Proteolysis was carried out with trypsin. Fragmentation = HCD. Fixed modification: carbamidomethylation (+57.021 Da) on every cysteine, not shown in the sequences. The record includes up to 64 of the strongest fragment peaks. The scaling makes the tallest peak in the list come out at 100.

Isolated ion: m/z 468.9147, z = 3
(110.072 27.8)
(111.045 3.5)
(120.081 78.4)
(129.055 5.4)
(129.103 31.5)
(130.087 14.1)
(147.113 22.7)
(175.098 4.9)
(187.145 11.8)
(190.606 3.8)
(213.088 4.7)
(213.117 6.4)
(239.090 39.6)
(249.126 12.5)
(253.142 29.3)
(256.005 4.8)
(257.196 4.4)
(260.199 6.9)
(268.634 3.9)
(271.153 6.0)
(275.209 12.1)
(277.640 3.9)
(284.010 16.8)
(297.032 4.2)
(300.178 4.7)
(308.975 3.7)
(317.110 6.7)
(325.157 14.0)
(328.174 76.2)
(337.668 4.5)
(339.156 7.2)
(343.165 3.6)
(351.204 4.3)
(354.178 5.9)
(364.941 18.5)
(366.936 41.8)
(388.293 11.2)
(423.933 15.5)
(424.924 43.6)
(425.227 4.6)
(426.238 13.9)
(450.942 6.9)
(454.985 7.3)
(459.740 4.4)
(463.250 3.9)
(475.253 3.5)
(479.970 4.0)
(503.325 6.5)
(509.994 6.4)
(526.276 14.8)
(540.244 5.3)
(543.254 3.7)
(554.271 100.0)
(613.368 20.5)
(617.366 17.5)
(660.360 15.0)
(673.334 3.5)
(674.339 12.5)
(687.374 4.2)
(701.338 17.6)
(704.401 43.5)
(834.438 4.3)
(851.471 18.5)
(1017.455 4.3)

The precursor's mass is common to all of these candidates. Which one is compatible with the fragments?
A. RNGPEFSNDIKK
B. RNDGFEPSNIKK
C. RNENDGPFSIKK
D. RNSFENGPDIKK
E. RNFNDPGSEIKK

Candidate A, RNGPEFSNDIKK.

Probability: 0.99
Matched peaks: 147.113 = y1 | 275.209 = y2 | 388.293 = y3 | 503.325 = y4 | 617.366 = y5 | 704.401 = y6 | 851.471 = y7 | 426.238 = y7(2+) | 271.153 = b2 | 328.174 = b3 | 425.227 = b4 | 213.117 = b4(2+) | 554.271 = b5 | 277.640 = b5(2+) | 701.338 = b6 | 1017.455 = b9 | 129.103 = y1-H2O | 130.087 = y1-NH3 | 687.374 = y6-NH3 | 834.438 = y7-NH3 | 253.142 = b2-H2O | 268.634 = b5-H2O(2+) | 300.178 = a3 | 526.276 = a5 | 317.110 = internal SND | 343.165 = internal NDI | 120.081 = F immonium